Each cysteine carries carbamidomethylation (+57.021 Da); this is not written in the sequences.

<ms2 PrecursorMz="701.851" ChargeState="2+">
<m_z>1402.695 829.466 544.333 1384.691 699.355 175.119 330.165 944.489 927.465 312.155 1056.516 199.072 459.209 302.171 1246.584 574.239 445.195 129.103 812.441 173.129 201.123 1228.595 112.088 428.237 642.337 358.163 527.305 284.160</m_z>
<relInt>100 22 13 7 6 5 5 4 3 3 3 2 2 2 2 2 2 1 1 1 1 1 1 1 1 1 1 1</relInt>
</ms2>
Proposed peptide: [+42.0106]-SSLEDLGDVNRR
How sure: 0.90
Also possible: none found
Modified residues: acetylation on the N-terminus
Calculated monoisotopic mass: 1401.6848 Da
Explained intensity: 93%
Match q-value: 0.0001
Order taken from the database: S1-L3, L6-D8, V9-R11
Assigned peaks: 175.119: y1 +R; 544.333: y4 +VNR; 829.466: y7 +LGD; 944.489: y8 +D; 330.165: b3 +[+42.0106]-SSL; 459.209: b4 +E; 574.239: b5 +D; 1228.595: b11; 428.237: y3-NH3; 527.305: y4-NH3; 642.337: y5-NH3; 699.355: y6-NH3; 812.441: y7-NH3; 927.465: y8-NH3; 1056.516: y9-NH3; 199.072: b2-H2O; 312.155: b3-H2O; 302.171: a3; 1402.695: precursor; 358.163: internal LED; 445.195: internal SLED; 112.088: R-NH3 immonium

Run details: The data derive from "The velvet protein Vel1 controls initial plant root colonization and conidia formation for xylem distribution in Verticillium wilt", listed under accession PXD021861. Biological source: Verticillium dahliae JR2. The study characterises the four velvet proteins of the plant-pathogenic fungus Verticillium dahliae (Vel1, Vel2, Vel3, Vos1) in development, secondary metabolism and tomato infection. For the proteomics part, GFP-tagged velvet proteins were affinity-purified from vegetative mycelium with GFP-Trap beads and compared with free GFP and wild-type controls to find interaction partners. The protein sample was treated with trypsin for digestion. Recorded on Q Exactive HF. Charge deconvolution was applied to those fragments whose charge was readable.